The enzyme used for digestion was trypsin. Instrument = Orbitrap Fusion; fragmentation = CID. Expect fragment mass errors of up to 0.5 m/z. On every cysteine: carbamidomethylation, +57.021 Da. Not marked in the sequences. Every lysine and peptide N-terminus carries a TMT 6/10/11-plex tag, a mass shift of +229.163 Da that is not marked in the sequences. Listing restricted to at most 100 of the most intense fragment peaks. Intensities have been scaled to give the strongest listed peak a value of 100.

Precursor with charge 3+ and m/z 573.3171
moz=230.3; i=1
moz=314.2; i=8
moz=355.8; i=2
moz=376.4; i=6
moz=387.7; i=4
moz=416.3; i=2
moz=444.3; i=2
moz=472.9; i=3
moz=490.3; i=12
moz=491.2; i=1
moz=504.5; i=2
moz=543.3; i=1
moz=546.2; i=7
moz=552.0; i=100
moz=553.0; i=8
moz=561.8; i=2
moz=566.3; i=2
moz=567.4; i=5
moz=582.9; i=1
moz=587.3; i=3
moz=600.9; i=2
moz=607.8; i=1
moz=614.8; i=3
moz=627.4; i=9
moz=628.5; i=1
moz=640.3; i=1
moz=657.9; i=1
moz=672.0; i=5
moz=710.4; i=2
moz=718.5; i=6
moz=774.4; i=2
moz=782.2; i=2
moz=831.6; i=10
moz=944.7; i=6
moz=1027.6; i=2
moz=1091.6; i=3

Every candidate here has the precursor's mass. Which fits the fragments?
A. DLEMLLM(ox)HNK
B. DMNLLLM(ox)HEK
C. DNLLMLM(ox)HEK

Pick A, DLEMLLM(ox)HNK.

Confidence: 99%
Matched peaks: 314.2: y3++, 376.4: y1, 387.7: y4++, 416.3: b5++, 444.3: y5++, 472.9: b6++, 490.3: y2, 491.2: y2 isotope, 566.3: y7++, 567.4: precursor-H2O+++, 587.3: b3, 614.8: b8++, 627.4: y3, 628.5: y3 isotope, 672.0: b9++, 718.5: b4, 831.6: b5, 944.7: b6, 1091.6: b7